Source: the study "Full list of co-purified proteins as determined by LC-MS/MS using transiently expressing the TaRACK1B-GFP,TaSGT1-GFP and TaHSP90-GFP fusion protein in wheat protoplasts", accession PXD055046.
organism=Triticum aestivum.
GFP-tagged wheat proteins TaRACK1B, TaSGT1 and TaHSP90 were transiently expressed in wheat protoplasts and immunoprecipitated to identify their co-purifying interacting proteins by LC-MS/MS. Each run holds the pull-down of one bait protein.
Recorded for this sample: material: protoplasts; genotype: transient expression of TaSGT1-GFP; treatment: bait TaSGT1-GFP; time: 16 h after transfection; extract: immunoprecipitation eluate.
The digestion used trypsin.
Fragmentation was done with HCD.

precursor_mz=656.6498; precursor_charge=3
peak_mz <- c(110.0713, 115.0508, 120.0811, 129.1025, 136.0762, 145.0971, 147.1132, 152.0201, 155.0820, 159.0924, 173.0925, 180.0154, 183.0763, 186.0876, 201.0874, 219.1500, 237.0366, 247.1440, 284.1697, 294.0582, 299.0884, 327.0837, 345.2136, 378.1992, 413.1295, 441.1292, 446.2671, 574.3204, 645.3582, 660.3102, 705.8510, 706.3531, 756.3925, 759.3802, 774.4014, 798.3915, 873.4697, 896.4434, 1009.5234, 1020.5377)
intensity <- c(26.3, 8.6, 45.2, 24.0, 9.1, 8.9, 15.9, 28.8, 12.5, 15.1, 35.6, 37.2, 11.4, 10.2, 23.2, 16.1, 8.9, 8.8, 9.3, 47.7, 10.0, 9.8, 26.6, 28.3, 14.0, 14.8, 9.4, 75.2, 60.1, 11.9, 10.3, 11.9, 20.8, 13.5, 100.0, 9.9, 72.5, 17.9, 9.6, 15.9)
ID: EAATGQWSQLHVFDNHK
Est. probability: 99%
Modified residues: none | Elemental formula: C87H126N26O27 | Calculated monoisotopic mass: 1966.9286 Da | Mass error: -0.5 ppm | Intensity explained: 31% | Bond coverage: 9 of 16 | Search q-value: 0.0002
Assignments: imm(H) 110.0713, imm(F) 120.0811, y1-H2O 129.1025, y1 147.1132, imm(W) 159.0924, a2 173.0925, b2-H2O 183.0763, b2 201.0874, y2 284.1697, y5 660.3102, y11++ 705.8510, y11++ M+1 706.3531, y6 759.3802, y13++ 798.3915, y7 896.4434, y8 1009.5234